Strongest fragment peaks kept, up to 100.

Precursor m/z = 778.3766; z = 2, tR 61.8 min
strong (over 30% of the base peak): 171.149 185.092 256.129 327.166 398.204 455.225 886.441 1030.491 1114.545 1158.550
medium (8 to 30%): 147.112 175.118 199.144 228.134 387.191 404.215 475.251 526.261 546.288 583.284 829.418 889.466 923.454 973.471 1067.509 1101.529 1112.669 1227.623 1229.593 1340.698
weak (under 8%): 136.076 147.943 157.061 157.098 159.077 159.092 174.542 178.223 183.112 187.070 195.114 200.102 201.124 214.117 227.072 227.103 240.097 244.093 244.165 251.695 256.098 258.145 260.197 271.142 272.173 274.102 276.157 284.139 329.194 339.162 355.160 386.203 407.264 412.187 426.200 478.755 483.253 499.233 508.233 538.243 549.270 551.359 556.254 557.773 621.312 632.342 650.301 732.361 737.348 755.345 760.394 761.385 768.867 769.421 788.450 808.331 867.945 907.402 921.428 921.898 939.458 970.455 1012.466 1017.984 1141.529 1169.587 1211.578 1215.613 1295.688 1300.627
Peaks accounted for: [(147.112, "y1"), (157.098, "a2"), (159.092, "immonium W"), (185.092, "b2"), (200.102, "int AQ"), (214.117, "int AAA"), (228.134, "a3"), (256.129, "b3"), (258.145, "y2-H2O"), (271.142, "int AAQ"), (276.157, "y2"), (284.139, "int PW"), (327.166, "b4"), (386.203, "y3-H2O"), (387.191, "y3-NH3"), (398.204, "b5"), (404.215, "y3"), (455.225, "b6"), (475.251, "y4"), (526.261, "b7"), (546.288, "y5"), (583.284, "b8"), (732.361, "y6"), (829.418, "y7"), (886.441, "y8"), (973.471, "y9"), (1030.491, "y10"), (1101.529, "y11"), (1141.529, "y12-NH3"), (1158.550, "y12"), (1211.578, "y13-H2O"), (1229.593, "y13"), (1300.627, "y14")]
Candidate peptides:
  [+42.0106]-AAAAAGAGSGPWAAQEK 99%
Modifications: acetylation on the N-terminus; Monoisotopic mass: 1554.7427 Da; Precursor mass error: -2.6 ppm; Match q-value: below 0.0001; From protein: Vacuolar fusion protein CCZ1 homolog (CCZ1, P86791); Protein's organism: Homo sapiens; Order not fixed by the main ion series: A1-A2

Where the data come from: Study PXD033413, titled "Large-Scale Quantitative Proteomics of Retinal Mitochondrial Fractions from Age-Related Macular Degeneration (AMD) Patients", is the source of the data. Source organism: Homo sapiens. RPE pellets freeze/thawed, differential centrifugation to organelle-enriched fraction; surfactant cocktail extraction, precipitation, on-pellet tryptic digestion; nano-LC (65 cm C18, 180 min) Orbitrap Fusion Lumos DDA, HCD, 240k MS1 (IonStar label-free). Recorded for this sample: material: retinal pigment epithelium, organelle-enriched fraction; clinical group: no AMD (Minnesota Grading System stage 1). Peptides were generated by digestion with trypsin. The instrument in this experiment was Orbitrap Fusion Lumos.